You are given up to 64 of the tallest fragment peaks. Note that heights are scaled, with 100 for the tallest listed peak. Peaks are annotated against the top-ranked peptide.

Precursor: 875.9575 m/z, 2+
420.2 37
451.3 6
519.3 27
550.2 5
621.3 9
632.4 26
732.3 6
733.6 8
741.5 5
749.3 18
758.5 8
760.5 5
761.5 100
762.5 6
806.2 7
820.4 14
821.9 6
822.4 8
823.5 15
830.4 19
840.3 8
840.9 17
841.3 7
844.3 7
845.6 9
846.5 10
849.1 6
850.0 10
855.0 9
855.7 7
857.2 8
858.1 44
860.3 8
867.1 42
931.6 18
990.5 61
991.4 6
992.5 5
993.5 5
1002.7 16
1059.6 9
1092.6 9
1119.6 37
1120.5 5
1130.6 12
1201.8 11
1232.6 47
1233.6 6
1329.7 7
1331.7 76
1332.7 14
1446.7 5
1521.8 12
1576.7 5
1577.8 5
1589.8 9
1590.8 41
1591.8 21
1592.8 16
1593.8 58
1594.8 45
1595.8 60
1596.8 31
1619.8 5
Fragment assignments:
* 550.2 = y4
* 621.3 = y5
* 749.3 = y7
* 820.4 = y8
* 990.5 = y10
* 1119.6 = y11
* 1232.6 = y12
* 1331.7 = y13
* 420.2 = b1
* 519.3 = b2
* 632.4 = b3
* 761.5 = b4
* 931.6 = b6
* 1002.7 = b7
* 1059.6 = b8
* 1130.6 = b9
* 1201.8 = b10
* 1329.7 = b11
* 1576.7 = b13
* 732.3 = y7-NH3
* 860.3 = y9-NH3
* 846.5 = a5
* 867.1 = p-H2O^2+
* 762.5 = b4 isotope
* 991.4 = y10 isotope
* 1120.5 = y11 isotope
* 1233.6 = y12 isotope
* 1332.7 = y13 isotope
* 1577.8 = b13 isotope
Plausible peptides:
#1 [+304.2071]-DVLEIGAGAAQC[+57.0215]SR (prob. 99%)
Formula: C66[13C]7H124N20[15N]2O25S | Monoisotopic mass: 1749.9004 Da | Precursor error: +0.0 ppm | From protein: SAM-dependent methyltransferase (KY5_1953, A0A291Q5F5) | Taxon: Streptomyces formicae | Order taken from the database: I5-G6, C12-S13

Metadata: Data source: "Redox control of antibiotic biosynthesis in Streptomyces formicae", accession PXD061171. The origin of the sample is Streptomyces formicae. Recorded for this sample: material: whole-cell biomass; medium: SFM agar; time: 5 days growth. Peptides were produced with trypsin as the protease. Fragmentation by CID; spectra measured on Orbitrap Eclipse. Fragments were measured at unit resolution, so match them within 0.5 m/z.